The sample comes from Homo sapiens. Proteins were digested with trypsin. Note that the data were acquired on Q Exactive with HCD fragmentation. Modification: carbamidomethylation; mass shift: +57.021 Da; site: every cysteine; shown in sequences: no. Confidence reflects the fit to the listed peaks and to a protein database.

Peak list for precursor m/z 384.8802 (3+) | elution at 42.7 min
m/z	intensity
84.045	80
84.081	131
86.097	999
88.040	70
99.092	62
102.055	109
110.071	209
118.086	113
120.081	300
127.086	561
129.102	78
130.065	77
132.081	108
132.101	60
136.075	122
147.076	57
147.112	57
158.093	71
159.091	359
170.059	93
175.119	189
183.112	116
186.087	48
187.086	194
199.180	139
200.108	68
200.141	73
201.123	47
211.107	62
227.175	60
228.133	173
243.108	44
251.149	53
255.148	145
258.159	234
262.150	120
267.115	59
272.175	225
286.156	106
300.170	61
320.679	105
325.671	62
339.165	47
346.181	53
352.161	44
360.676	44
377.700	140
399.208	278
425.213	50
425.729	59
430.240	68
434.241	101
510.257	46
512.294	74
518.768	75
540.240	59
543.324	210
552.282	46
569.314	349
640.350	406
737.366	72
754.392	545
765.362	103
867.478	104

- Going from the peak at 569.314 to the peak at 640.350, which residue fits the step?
  The difference is 71.036, which corresponds to alanine (A), residue mass 71.037.

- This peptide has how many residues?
  Peptide length = 10 residues.

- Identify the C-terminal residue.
  R, arginine.

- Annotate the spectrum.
    175.119 y1
  262.150 y2
  399.208 y3
  200.108 y3 2+
  512.294 y4
  569.314 y5
  640.350 y6
  320.679 y6 2+
  754.392 y7
  377.700 y7 2+
  867.478 y8
  434.241 y8 2+
  286.156 b2
  158.093 y1-NH3
  552.282 y5-NH3
  737.366 y7-NH3
  425.729 y8-NH3 2+
  518.768 y9-NH3 2+
  258.159 a2
  186.087 NA internal
  228.133 LN internal
  243.108 NAG internal
  251.149 IH internal
  272.175 WL-CO internal
  300.170 WL internal
  86.097 imm. L/I
  110.071 imm. H
  159.091 imm. W

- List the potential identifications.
  VWLNAGIHSR
Estimated confidence: near certain, 99%
Not ruled out: -

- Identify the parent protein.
  Carboxypeptidase A4 (CPA4, Q9UI42), residues 174 to 183.

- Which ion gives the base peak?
  The peak at m/z 86.097 is imm. L/I: the immonium ion of leucine or isoleucine.